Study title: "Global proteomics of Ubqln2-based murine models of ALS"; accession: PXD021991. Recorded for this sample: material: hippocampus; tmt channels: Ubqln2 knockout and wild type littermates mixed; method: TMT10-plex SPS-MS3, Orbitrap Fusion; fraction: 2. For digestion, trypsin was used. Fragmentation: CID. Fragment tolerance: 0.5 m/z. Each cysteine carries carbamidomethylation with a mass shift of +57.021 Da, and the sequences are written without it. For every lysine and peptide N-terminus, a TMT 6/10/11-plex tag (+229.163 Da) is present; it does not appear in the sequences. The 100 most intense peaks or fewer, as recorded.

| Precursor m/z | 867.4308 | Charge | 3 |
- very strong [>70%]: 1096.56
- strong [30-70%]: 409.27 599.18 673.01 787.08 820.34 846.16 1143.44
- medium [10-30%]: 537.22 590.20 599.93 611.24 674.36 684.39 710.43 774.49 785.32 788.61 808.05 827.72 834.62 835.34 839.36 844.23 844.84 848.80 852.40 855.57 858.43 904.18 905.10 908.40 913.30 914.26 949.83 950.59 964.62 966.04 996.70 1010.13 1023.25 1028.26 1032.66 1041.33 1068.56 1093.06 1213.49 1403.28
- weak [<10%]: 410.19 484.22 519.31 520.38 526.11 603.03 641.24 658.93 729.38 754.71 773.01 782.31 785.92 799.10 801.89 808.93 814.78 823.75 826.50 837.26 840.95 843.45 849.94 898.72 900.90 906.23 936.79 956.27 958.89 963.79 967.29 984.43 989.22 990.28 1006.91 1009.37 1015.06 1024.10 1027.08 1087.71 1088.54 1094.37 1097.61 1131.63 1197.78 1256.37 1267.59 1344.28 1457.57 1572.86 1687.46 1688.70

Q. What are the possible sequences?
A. MHIVEQTEFIDDQTFQPHR
Probability: 99%

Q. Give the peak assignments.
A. 1096.56 is b16++ | 673.01 is b9++ | 409.27 is y3 | 1143.44 is y9 | 599.18 is b8++ | 787.08 is b11++ | 710.43 is b4 | 1213.49 is b18++ | 1068.56 is b7 | 537.22 is y4 | 684.39 is y5 | 1032.66 is b15++ | 908.40 is b13++ | 611.24 is b3 | 785.32 is y6 | 839.36 is b5 | 1572.86 is b11 | 729.38 is b10++ | 1087.71 is b16-H2O++ | 958.89 is b14++ | 484.22 is b6++ | 519.31 is y4-H2O | 410.19 is y3 iso1